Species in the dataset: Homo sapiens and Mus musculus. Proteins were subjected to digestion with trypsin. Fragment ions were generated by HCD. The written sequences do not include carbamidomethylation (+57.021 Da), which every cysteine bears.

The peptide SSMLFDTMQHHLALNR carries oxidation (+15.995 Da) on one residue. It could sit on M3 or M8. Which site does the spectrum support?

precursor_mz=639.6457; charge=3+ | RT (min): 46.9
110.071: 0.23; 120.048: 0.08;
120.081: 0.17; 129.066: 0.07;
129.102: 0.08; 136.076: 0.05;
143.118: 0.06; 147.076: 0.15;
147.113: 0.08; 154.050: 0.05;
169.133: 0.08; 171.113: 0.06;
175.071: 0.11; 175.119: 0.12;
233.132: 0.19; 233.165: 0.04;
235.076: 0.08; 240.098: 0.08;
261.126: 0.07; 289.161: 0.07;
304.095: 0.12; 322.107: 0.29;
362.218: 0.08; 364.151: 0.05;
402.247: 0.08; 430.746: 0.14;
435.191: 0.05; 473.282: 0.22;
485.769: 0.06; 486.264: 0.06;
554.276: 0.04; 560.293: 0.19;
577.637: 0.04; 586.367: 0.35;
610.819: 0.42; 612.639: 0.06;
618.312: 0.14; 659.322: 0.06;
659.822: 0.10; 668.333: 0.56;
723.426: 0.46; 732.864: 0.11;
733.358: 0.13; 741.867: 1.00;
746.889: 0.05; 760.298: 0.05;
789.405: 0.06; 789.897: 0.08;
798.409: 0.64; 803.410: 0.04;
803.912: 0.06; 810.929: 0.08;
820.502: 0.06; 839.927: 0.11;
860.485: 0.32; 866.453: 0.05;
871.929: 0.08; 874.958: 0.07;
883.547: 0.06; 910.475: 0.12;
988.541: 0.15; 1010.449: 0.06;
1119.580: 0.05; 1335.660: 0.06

SSM(+15.99)LFDTMQHHLALNR, modified at M3. On the basis of y11(2+) at 668.333, y12(2+) at 741.867 and y13(2+) at 798.409, the site that fits is M3, not M8.

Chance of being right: 90%
Peak labels:
175.119,y1
289.161,y2
402.247,y3
473.282,y4
586.367,y5
723.426,y6
362.218,y6(2+)
860.485,y7
430.746,y7(2+)
988.541,y8
1119.580,y9
560.293,y9(2+)
610.819,y10(2+)
1335.660,y11
668.333,y11(2+)
741.867,y12(2+)
798.409,y13(2+)
871.929,y14(2+)
175.071,b2
322.107,b3
435.191,b4
486.264,y8-NH3(2+)
659.322,y11-H2O(2+)
659.822,y11-NH3(2+)
732.864,y12-H2O(2+)
733.358,y12-NH3(2+)
789.405,y13-H2O(2+)
789.897,y13-NH3(2+)
839.927,y14-CH4SO(2+)
304.095,b3-H2O
147.076,a2
618.312,p-CH4SO(3+)
233.132,int M(+15.99)L-CO
235.076,int SM(+15.99)
261.126,int M(+15.99)L
364.151,int FDT
110.071,Imm-H
120.081,Imm-F